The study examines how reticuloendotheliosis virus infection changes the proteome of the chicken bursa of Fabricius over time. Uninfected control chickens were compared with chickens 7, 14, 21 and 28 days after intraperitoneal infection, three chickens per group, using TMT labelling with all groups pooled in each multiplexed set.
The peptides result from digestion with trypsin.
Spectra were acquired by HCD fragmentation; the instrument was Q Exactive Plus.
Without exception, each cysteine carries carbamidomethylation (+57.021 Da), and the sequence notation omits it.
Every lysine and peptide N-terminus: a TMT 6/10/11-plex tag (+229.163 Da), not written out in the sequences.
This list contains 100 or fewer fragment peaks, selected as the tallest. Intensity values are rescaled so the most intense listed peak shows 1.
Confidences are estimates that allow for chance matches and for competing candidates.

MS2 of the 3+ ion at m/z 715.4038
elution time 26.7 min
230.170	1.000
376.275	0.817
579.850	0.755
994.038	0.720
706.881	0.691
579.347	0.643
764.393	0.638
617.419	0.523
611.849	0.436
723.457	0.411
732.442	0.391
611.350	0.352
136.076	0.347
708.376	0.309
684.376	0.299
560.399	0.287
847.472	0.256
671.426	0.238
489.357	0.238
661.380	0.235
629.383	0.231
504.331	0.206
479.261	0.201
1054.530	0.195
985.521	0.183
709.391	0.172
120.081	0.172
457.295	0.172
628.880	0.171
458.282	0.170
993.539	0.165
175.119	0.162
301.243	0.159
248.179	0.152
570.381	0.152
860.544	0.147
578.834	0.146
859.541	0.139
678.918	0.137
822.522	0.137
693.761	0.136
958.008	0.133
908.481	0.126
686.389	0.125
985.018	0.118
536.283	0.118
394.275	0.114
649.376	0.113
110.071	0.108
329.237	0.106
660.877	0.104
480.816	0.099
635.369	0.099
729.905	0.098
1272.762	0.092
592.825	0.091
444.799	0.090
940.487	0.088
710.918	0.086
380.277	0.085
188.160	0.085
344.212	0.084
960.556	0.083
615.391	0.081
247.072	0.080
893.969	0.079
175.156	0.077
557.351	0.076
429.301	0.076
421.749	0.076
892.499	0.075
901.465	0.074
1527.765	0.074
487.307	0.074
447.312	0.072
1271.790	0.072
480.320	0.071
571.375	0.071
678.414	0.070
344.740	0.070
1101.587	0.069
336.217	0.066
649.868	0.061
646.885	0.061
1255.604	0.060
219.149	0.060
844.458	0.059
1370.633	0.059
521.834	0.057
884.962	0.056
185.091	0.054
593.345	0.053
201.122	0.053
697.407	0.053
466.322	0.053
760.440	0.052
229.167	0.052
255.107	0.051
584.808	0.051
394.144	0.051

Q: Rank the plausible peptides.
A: VEVERDNLLDDLQK
Confidence: firm

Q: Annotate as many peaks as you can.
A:
- 230.170: intact tag
- 301.243: a1
- 329.237: b1
- 376.275: y1
- 421.749: b5^2
- 458.282: b2
- 479.261: b6^2
- 487.307: y2-NH3
- 504.331: y2
- 536.283: b7^2
- 557.351: b3
- 592.825: b8^2
- 617.419: y3
- 686.389: b4
- 706.881: b10^2
- 709.391: precursor-H2O^3
- 729.905: y10^2
- 732.442: y4
- 764.393: b11^2
- 847.472: y5
- 884.962: b13^2
- 908.481: y13^2
- 940.487: b6-NH3
- 960.556: y6
- 1054.530: b7-NH3
- 1527.765: b11

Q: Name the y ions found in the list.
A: y1, y2, y3, y4, y5, y6, y10 and y13.

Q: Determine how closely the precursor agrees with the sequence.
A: We calculate m/z 715.4036, so the error is +0.2 ppm.